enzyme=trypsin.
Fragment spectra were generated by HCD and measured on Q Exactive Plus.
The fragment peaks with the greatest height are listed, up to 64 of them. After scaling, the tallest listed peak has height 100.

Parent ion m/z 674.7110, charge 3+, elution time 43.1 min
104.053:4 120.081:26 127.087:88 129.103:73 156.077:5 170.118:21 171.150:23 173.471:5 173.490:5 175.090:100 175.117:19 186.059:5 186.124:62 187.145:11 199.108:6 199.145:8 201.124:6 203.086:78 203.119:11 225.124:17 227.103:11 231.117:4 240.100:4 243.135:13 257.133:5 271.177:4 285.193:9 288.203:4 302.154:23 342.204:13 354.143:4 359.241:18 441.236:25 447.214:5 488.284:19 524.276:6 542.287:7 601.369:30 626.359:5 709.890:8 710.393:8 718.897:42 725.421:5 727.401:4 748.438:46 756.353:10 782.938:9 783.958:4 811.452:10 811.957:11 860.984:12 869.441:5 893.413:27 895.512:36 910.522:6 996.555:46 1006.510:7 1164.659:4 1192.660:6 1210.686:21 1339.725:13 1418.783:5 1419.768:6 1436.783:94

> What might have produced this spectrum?
AMVVGKPEK[hydroxyisobutyryl]TFFLEALR (probable)

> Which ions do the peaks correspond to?
y1 at 175.117, y2 at 288.203, y3 at 359.241, y4 at 488.284, y5 at 601.369, y6 at 748.438, y7 at 895.512, y8 at 996.555, y9 at 1210.686, y10 at 1339.725, y11 at 1436.783, y11^2 at 718.897, y12^2 at 782.938, y13^2 at 811.452, y14^2 at 860.984, y15^2 at 910.522, b2 at 203.086, b3 at 302.154, b7^2 at 342.204, y2-NH3 at 271.177, y11-H2O at 1418.783, y11-NH3 at 1419.768, y11-H2O^2 at 709.890, a2 at 175.090, internal VV-CO at 171.150, internal GK at 186.124, internal PE-CO at 199.108, internal VV at 199.145, internal LE-H2O at 225.124, internal PE at 227.103, internal MV at 231.117, internal LE at 243.135, internal VGK at 285.193, internal PEK[hydroxyisobutyryl] at 441.236, internal PEK[hydroxyisobutyryl]T at 542.287, Imm-M at 104.053, Imm-F at 120.081, y11-H2O^2 iso1 at 710.393, y13^2 iso1 at 811.957

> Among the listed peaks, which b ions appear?
b2, b3 and b7.

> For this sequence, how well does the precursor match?
Expected m/z 674.7079; deviation +4.5 ppm.